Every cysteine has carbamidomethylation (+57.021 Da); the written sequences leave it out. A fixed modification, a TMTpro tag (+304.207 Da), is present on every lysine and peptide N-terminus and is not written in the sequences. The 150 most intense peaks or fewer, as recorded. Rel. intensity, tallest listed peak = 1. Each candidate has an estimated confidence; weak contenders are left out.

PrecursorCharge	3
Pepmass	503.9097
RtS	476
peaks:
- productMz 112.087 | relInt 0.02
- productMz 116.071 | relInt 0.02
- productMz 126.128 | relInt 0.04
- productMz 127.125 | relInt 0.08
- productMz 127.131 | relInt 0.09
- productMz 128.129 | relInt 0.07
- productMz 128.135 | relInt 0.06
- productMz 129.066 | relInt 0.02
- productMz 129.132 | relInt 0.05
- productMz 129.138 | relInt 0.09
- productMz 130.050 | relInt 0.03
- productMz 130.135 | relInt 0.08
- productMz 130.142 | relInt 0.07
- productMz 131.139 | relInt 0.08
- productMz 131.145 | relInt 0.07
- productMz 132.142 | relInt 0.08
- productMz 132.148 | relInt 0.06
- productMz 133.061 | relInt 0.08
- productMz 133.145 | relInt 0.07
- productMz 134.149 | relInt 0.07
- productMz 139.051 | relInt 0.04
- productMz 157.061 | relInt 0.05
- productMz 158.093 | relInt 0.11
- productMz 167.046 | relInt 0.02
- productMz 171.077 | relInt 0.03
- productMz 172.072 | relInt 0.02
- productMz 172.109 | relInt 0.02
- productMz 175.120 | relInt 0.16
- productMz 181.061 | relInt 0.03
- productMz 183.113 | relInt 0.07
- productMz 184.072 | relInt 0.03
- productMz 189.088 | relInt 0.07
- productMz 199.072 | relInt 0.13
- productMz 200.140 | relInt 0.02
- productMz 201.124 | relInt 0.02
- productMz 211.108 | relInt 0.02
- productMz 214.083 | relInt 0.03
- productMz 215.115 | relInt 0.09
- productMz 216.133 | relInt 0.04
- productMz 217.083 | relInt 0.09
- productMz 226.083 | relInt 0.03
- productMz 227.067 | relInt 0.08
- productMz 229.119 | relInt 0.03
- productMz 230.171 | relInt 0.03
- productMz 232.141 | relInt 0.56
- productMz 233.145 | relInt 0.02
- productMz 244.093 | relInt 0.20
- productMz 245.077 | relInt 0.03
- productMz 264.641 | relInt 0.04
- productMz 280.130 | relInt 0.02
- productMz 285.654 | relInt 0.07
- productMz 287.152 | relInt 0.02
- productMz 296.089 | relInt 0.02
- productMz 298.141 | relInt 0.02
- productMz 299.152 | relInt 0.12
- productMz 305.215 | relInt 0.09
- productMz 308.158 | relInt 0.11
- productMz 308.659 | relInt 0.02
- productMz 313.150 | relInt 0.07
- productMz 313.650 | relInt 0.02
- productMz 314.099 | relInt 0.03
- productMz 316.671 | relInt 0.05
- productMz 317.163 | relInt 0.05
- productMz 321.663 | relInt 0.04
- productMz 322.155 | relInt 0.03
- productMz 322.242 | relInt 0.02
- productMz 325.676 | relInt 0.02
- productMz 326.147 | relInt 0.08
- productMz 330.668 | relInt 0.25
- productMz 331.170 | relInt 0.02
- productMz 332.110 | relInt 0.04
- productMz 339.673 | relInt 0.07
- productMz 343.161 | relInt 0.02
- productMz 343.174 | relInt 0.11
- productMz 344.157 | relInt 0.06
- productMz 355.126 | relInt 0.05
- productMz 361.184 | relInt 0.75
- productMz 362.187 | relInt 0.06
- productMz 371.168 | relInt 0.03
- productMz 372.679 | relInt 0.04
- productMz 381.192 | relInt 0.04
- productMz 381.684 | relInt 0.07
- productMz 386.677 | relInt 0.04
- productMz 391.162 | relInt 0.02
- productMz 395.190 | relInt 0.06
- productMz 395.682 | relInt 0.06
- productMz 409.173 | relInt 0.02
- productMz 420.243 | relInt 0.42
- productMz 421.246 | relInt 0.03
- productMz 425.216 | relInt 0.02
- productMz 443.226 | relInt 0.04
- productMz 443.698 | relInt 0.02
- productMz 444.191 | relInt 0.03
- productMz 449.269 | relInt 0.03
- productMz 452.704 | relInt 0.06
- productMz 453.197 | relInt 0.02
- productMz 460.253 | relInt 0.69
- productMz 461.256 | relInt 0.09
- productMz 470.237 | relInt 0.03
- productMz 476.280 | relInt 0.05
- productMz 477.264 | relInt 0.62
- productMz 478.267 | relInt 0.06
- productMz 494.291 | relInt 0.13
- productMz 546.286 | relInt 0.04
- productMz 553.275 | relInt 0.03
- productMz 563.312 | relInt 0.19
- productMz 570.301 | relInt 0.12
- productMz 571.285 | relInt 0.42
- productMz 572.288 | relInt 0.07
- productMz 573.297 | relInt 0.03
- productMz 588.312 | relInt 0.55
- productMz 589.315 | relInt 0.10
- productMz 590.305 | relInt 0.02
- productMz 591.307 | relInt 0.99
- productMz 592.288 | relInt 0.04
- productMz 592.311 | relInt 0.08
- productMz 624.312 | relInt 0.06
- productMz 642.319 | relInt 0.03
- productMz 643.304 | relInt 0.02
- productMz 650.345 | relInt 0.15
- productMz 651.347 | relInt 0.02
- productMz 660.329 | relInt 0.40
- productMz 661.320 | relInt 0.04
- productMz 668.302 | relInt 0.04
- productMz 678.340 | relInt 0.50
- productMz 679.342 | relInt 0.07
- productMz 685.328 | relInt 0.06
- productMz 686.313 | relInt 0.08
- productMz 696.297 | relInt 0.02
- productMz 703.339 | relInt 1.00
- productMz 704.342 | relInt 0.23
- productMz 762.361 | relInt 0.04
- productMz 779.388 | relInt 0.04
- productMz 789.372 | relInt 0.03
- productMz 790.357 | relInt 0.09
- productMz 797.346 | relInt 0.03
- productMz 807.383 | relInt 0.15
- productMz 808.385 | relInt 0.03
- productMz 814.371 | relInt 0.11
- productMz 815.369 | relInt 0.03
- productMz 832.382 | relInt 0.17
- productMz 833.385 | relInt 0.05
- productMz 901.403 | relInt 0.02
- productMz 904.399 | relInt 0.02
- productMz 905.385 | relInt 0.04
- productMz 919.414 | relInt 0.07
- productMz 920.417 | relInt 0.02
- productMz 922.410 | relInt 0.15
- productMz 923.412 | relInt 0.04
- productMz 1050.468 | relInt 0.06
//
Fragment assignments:
175.120  y(1) +R
232.141  y(2) +G
361.184  y(3) +E
460.253  y(4) +V
588.312  y(5) +Q
703.339  y(6) +D
832.382  y(7) +E
919.414  y(8) +S
420.243  b(1) +D
477.264  b(2) +G
591.307  b(3) +N
678.340  b(4) +S
807.383  b(5) +E
922.410  b(6) +D
1050.468  b(7) +Q
158.093  y(1)-NH3
215.115  y(2)-NH3
343.174  y(3)-H2O
344.157  y(3)-NH3
443.226  y(4)-NH3
570.301  y(5)-H2O
571.285  y(5)-NH3
285.654  y(5)-H2O²⁺
685.328  y(6)-H2O
686.313  y(6)-NH3
814.371  y(7)-H2O
901.403  y(8)-H2O
660.329  b(4)-H2O
661.320  b(4)-NH3
789.372  b(5)-H2O
790.357  b(5)-NH3
904.399  b(6)-H2O
905.385  b(6)-NH3
449.269  a(2)
563.312  a(3)
650.345  a(4)
779.388  a(5)
172.072  int. GN
189.088  int. SE-CO
199.072  int. SE-H2O
201.124  int. VE-CO
211.108  int. VE-H2O
217.083  int. SE
227.067  int. ED-H2O
229.119  int. VE
244.093  int. DQ
245.077  int. ED
314.099  int. SED-H2O
332.110  int. SED
343.161  int. DQV
112.087  imm R-NH3
305.215  whole tag
126.128  tag reporter
127.125  tag reporter
127.131  tag reporter
128.129  tag reporter
128.135  tag reporter
129.132  tag reporter
129.138  tag reporter
130.135  tag reporter
130.142  tag reporter
131.139  tag reporter
131.145  tag reporter
132.142  tag reporter
132.148  tag reporter
133.145  tag reporter
134.149  tag reporter
233.145  y(2) M+1
362.187  y(3) M+1
421.246  b(1) M+1
461.256  y(4) M+1
478.267  b(2) M+1
572.288  y(5)-NH3 M+1
573.297  y(5)-NH3 M+2
589.315  y(5) M+1
592.311  b(3) M+1
651.347  a(4) M+1
679.342  b(4) M+1
704.342  y(6) M+1
808.385  b(5) M+1
815.369  y(7)-H2O M+1
833.385  y(7) M+1
920.417  y(8) M+1
923.412  b(6) M+1
Proposed sequence: DGNSEDQVEGR (99%)
PTMs: only the fixed ones; Theoretical neutral mass: 1508.7028 Da; Precursor mass error: +3.0 ppm; Intensity explained: 81%; Backbone bonds with an ion: 10 of 10; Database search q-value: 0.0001; Source protein: Protein phosphatase 1 regulatory subunit 1B (Ppp1r1b, Q60829); Species: Mus musculus; Observed mass: 1508.707 Da

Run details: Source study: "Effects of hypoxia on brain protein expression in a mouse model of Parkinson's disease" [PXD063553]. The sample analysed here came from Mus musculus. The sample: strain: C57BL/6J; material: substantia nigra; extract: phosphopeptide enrichment (Fe-NTA); method: TMTpro multiplex, Orbitrap LC-MS/MS; mixed conditions: alpha-synuclein monomer or preformed fibril injection, normoxia (21% oxygen) or hypoxia (11% oxygen). Proteins were proteolysed with trypsin. Acquired with HCD fragmentation.